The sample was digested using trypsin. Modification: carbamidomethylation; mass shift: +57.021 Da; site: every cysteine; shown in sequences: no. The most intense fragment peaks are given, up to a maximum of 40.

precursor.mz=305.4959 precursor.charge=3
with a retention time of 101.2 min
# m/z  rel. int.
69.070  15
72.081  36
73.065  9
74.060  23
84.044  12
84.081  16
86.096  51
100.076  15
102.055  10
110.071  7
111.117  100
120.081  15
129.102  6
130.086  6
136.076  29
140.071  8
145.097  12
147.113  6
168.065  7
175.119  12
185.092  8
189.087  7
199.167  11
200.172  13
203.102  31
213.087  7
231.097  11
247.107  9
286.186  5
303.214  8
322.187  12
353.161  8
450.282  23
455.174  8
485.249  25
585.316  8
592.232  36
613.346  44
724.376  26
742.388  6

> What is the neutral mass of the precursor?
913.466 Da, where the mass equals 3 times (m/z − 1.00728).

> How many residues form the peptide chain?
It has 7 residues.

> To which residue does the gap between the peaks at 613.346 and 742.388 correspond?
A gap of 129.042 fits glutamate (E), residue mass 129.043.

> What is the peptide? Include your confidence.
ATEYFRK
Probability: 0.99

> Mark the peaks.
74.060 = y1²⁺, 84.044 = immonium E-H2O, 84.081 = immonium K-NH3, 102.055 = immonium E, 120.081 = immonium F, 129.102 = y1-H2O, 130.086 = y1-NH3, 136.076 = immonium Y, 145.097 = a2, 147.113 = y1, 286.186 = y2-NH3, 303.214 = y2, 450.282 = y3, 613.346 = y4, 724.376 = y5-H2O, 742.388 = y5

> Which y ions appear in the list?
y1, y2, y3, y4 and y5.

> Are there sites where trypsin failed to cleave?
1 skipped, after R6.

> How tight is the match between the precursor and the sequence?
Computed m/z 305.4959, giving +0.1 ppm error.

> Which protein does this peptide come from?
beta-lactamase (BCM300_01451, A0A238GWY1, Helicobacter pylori), residues 157 to 163 (shared; other genes: 1).